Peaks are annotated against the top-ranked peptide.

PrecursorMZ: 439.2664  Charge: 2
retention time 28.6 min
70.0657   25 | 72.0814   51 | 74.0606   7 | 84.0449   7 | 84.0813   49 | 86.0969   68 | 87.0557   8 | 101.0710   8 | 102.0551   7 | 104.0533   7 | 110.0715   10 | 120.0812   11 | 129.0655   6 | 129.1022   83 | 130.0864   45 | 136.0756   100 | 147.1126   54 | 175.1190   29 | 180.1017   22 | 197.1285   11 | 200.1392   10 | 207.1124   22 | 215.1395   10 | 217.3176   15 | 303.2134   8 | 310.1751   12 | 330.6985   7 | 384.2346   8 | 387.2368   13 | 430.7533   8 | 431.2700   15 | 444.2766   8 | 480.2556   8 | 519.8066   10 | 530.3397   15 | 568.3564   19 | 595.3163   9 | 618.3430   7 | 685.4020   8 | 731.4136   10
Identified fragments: 147.1126 = y1 +K | 310.1751 = y2 +Y | 384.2346 = b3 +NLR | 568.3564 = b5 +LA | 731.4136 = b6 +Y | 129.1022 = y1-H2O | 130.0864 = y1-NH3 | 87.0557 = a1 | 200.1392 = a2 | 430.7533 = parent-NH3^2 | 84.0813 = K-NH3 immonium | 86.0969 = L/I immonium | 136.0756 = Y immonium
ID: NLRLAYK
Match confidence: likely

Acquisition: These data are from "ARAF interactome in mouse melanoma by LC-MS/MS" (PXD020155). Derived from Mus musculus. Experimental condition: strain: NRAS-mutated mouse melanoma cells; material: cultured melanoma cells; medium: HAM F-12 with 10% fetal bovine serum; extract: anti-ARAF immunoprecipitation, on-bead tryptic digest. The protease here was trypsin. The instrument was Q Exactive HF-X, and the fragmentation method was HCD.